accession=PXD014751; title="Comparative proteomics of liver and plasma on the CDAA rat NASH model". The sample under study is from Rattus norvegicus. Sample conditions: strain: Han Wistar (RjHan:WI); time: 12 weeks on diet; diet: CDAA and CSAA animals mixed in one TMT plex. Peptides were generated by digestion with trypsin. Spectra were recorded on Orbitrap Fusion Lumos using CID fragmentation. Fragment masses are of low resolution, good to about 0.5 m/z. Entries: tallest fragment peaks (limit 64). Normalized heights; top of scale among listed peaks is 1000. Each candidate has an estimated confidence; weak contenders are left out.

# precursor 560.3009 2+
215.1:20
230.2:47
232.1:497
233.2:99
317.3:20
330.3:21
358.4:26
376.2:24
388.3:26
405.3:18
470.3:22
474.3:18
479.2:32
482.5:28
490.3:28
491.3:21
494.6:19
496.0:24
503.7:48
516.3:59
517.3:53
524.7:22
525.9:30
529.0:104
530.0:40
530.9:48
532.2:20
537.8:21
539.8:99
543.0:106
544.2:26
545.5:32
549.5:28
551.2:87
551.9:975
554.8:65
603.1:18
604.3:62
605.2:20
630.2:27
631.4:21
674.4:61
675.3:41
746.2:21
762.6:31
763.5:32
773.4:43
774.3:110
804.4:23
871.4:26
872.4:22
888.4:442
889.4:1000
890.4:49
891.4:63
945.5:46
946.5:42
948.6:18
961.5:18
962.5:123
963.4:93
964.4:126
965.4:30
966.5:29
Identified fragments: y(2) 232.1 | y(6) 604.3 | b(1) 317.3 | b(2) 388.3 | b(3) 516.3 | b(5) 674.4 | b(6) 773.4 | b(7) 888.4 | b(8) 945.5 | y(2)-17 215.1 | b(7)-17 871.4 | prec-18(2+) 551.2 | y(6) iso1 605.2
Ranking: {"(tmt)-SAQSAVDGR": "99%"}
Mods: a TMT 6/10/11-plex tag on the N-terminus | Calculated monoisotopic mass: 1118.5883 Da | Matched intensity: 26% | Protein's organism: Rattus norvegicus | Observed mass: 1118.587 Da | Termini: one end was not made by the enzyme | Residues the ladder does not order: S4-A5